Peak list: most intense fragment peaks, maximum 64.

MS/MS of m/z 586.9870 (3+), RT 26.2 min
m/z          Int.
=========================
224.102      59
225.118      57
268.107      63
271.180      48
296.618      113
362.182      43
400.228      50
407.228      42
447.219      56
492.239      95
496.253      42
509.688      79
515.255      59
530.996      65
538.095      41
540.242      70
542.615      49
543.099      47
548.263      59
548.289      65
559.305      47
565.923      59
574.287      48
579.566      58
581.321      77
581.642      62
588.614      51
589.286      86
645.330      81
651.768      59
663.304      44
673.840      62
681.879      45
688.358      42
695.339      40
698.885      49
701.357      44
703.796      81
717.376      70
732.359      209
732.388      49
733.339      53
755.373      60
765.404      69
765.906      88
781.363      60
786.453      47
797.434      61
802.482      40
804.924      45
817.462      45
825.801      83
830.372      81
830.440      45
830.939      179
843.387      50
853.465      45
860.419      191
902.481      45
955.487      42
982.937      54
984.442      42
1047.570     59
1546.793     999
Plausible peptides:
#1 VIGGAKPYIQSNNLER [90%]
Mods: none | Theoretical neutral mass: 1757.9424 Da | Mass error: -1.9 ppm | Bonds covered: 6 of 15 | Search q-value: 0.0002 | Source protein: TonB-dependent maltose outer membrane transporter malA (malA, A0A0H3C8W8) | Location: 254-269 | Species: Caulobacter vibrioides | Order taken from the database: G3-Y8, N12-R16
Peak labels: y5 at 645.330; y6 at 732.359; b8 at 786.453; y15^2 at 830.440; y7-NH3 at 843.387; y7 at 860.419; y8-H2O at 955.487; y14 at 1546.793

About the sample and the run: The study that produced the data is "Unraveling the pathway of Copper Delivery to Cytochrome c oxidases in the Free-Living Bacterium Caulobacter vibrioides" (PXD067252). Biological source: Caulobacter vibrioides NA1000. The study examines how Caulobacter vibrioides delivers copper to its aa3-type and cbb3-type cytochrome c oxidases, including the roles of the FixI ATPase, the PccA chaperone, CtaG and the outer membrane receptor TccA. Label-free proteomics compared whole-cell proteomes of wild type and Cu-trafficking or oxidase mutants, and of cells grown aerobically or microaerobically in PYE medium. Recorded for this sample: strain: NA1000; material: whole cells. Protein cleavage by trypsin. These spectra were measured on timsTOF Pro.